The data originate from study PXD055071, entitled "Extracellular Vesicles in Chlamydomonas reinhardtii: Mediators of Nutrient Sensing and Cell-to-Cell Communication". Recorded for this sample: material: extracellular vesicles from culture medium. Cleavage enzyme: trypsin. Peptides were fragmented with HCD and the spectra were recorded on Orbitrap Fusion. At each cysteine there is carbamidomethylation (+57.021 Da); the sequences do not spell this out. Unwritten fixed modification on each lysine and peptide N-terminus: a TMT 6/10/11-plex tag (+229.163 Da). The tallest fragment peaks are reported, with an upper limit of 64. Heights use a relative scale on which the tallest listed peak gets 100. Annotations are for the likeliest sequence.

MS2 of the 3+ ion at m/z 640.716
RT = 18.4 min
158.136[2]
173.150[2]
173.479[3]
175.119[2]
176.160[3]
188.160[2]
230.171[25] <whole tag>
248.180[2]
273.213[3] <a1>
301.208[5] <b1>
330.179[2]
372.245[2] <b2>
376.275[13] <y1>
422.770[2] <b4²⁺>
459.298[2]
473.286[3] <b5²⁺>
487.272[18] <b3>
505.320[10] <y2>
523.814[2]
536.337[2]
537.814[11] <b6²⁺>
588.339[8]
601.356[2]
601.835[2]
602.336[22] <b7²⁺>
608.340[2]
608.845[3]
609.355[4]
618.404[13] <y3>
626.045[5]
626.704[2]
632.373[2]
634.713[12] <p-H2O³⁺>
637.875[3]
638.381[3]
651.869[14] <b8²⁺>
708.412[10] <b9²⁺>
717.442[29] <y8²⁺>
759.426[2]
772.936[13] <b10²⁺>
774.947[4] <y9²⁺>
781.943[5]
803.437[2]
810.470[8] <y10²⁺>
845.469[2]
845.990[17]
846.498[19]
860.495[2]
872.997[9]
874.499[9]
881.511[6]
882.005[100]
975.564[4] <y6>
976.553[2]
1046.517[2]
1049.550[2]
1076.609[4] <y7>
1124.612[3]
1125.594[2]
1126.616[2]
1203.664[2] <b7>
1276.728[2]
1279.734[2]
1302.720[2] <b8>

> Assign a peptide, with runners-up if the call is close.
AADKTEEVLEK, confident

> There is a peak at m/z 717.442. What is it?
Ion: y8²⁺. m/z: 717.442. Corresponds to the last 8 residues (KTEEVLEK), charge 2+.

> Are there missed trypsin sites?
Total missed: 1 (after K4).